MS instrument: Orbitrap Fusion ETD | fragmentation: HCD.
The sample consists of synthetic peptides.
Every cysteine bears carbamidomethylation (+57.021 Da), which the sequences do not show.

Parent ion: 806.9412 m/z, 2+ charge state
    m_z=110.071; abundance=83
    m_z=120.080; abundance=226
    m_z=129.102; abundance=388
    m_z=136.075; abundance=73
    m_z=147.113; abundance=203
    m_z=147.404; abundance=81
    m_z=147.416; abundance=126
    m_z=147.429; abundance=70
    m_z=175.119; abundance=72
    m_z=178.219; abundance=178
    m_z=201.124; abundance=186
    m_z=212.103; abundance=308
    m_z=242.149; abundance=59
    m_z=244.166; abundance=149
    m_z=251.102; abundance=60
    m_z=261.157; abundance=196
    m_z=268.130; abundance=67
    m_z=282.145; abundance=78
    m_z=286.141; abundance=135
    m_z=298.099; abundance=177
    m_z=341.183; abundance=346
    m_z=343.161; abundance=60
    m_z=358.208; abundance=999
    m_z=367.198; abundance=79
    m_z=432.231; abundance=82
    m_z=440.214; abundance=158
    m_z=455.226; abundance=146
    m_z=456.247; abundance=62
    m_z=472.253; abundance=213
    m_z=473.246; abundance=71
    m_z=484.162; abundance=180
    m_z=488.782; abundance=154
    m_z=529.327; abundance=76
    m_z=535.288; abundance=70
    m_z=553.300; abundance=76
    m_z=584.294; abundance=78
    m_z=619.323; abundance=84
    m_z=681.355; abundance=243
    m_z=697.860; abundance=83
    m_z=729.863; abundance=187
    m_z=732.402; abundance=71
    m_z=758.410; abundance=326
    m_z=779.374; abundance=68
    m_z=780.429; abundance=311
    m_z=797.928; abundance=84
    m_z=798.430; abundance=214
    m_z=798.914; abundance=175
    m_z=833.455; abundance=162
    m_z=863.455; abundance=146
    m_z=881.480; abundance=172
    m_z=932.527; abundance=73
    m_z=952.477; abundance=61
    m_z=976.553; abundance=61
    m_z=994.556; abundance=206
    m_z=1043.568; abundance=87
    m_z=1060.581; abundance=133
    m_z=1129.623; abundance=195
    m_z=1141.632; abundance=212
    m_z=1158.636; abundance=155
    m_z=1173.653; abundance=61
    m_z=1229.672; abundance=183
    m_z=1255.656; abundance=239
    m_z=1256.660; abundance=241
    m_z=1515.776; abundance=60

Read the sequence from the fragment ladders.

The 2+ precursor at m/z 806.9412 corresponds to a neutral mass of 1611.868 Da.

In the y series, reading runs from the C-terminus and begins at water plus a proton (19.018):
y1 147.113: +128.095 = K
y2 261.157: +114.044 = N
y3 358.208: +97.051 = P
y4 472.253: +114.045 = N
y5 619.323: +147.070 = F
y6 732.402: +113.079 = L/I
y7 833.455: +101.053 = T
y8 932.527: +99.072 = V
y9 1060.581: +128.054 = Q
y10 1173.653: +113.072 = L/I
MH+ - last y ion: 439.22 = a gap (residues unknown)

b ladder (N-terminus first), start = proton (1.007):
b ion 282.145: +281.138 = a gap (residues unknown)
b ion 440.214: +158.069 = possibly A + S, or G + T (order not shown)
b ion 553.300: +113.086 = L/I
b ion 681.355: +128.055 = Q
b ion 780.429: +99.074 = V
b ion 881.480: +101.051 = T
b ion 994.556: +113.076 = L/I
b ion 1141.632: +147.076 = F
b ion 1255.656: +114.024 = N
(MH+ - H2O) less the final b ion: 339.21 = a gap (residues unknown)

From these steps alone: <gap 281.138><gap 158.069>LQVTLFNPNK. I and L are not distinguished.

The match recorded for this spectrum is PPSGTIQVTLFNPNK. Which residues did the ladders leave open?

281.138 = PPS (calculated 281.138)
158.069 = GT (calculated 158.069)
Whole peptide: calculated 1611.862 Da, measured 1611.868.

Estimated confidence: 0.99
Assigned peaks: 120.080 imm F, 129.102 y1-H2O, 147.113 y1, 201.124 VT internal, 212.103 NP internal, 242.149 IQ internal, 261.157 y2, 282.145 b3, 341.183 y3-NH3, 343.161 PSGT internal, 358.208 y3, 440.214 b5, 455.226 y4-NH3, 456.247 PSGTI internal, 472.253 y4, 535.288 b6-H2O, 553.300 b6, 619.323 y5, 681.355 b7, 732.402 y6, 758.410 y14^2, 780.429 b8, 797.928 parent-H2O^2, 798.430 parent-NH3^2, 833.455 y7, 863.455 b9-H2O, 881.480 b9, 932.527 y8, 976.553 b10-H2O, 994.556 b10, 1043.568 y9-NH3, 1060.581 y9, 1141.632 b11, 1173.653 y10, 1255.656 b12, 1256.660 b12 13C